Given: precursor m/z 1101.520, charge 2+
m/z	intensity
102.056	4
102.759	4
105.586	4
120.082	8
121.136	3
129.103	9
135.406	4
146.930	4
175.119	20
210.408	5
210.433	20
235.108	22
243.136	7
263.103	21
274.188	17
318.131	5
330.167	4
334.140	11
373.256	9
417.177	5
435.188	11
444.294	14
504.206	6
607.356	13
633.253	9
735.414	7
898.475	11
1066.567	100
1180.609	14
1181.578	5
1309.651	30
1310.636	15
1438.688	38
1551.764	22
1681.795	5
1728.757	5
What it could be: no peptide assigned

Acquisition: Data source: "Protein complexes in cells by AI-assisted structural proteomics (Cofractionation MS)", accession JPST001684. Sample organism: Bacillus subtilis subsp. subtilis str. 168. Conditions of this sample: strain: 168. The peptides result from digestion with trypsin. Spectrometer: Q Exactive.